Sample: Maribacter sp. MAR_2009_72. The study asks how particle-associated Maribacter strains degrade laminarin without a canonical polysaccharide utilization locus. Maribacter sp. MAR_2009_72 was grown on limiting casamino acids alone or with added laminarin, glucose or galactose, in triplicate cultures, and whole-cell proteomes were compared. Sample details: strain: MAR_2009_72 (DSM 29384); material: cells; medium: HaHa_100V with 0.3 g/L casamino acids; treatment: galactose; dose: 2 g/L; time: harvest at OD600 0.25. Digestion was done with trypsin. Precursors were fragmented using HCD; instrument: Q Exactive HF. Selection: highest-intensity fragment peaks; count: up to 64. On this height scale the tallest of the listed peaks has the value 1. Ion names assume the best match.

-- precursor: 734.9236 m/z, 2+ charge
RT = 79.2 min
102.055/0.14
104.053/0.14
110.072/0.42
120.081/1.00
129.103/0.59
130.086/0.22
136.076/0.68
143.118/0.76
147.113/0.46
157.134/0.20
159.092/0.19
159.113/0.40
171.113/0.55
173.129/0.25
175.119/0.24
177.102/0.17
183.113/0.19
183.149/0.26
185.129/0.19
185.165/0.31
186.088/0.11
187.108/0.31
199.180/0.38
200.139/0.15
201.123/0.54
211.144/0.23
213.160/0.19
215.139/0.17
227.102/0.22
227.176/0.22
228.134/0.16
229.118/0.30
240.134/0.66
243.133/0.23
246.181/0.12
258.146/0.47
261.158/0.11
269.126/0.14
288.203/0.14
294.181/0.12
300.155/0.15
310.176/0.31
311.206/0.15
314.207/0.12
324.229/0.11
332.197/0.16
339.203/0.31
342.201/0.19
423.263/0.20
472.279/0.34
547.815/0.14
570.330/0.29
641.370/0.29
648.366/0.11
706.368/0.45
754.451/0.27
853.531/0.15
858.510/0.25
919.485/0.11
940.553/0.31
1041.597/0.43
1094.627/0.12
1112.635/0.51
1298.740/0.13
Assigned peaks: 120.081 = imm. F, 129.103 = y1-H2O, 130.086 = y1-NH3, 136.076 = imm. Y, 143.118 = a2, 147.113 = y1, 157.134 = int(LA-CO), 159.113 = int(SV-CO), 171.113 = b2, 173.129 = int(IS-CO), 183.113 = int(IS-H2O), 185.129 = int(LA), 185.165 = int(VL-CO), 187.108 = int(SV), 201.123 = int(IS), 213.160 = int(VL), 240.134 = b3-H2O, 258.146 = b3, 261.158 = int(FI), 310.176 = y2, 332.197 = int(LAF), 339.203 = b4-H2O, 423.263 = y3, 547.815 = y10-H2O^2, 570.330 = y4, 641.370 = y5, 754.451 = y6, 853.531 = y7, 940.553 = y8, 1041.597 = y9, 1094.627 = y10-H2O, 1112.635 = y10, 1298.740 = y12
Likeliest peptide: GISVATSVLAFIYK - 50%; GISVATSVLAFLYK - 50%
Precursor neutral mass: 1467.833 Da